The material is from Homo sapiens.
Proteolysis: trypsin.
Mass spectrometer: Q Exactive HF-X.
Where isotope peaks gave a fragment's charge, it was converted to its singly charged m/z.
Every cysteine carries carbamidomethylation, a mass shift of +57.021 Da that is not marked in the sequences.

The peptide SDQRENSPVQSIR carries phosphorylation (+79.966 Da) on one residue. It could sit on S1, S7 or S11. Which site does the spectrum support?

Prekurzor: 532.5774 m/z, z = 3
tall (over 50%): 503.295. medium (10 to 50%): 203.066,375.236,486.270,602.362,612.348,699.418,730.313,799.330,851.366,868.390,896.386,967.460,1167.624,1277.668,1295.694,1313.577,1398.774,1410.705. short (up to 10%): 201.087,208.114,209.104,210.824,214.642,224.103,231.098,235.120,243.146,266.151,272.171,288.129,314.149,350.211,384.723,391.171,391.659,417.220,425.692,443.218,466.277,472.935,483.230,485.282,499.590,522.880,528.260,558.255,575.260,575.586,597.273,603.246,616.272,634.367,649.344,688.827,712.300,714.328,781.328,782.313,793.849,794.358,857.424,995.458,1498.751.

Ion evidence (y(3) at 375.236, y(4) at 503.295 and y(5) at 602.362) fits S7, not S11. The ions b(2) at 203.066, b(5) at 616.272 and b(6) at 730.313 fit S7 and not S1. Modification site S7, peptide SDQRENS[Phospho]PVQSIR.

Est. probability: 0.99
Peak identities: 203.066 b(2), 243.146 y(4)-H2O^2+, 350.211 y(6)^2+, 375.236 y(3), 384.723 y(7)-H3PO4^2+, 485.282 y(4)-H2O, 486.270 y(4)-NH3, 503.295 y(4), 602.362 y(5), 616.272 b(5), 688.827 y(11)-NH3^2+, 699.418 y(6), 712.300 b(6)-H2O, 730.313 b(6), 799.330 b(7)-H3PO4, 896.386 b(8)-H3PO4, 995.458 b(9)-H3PO4, 1167.624 y(10)-H3PO4, 1295.694 y(11)-H3PO4, 1410.705 y(12)-H3PO4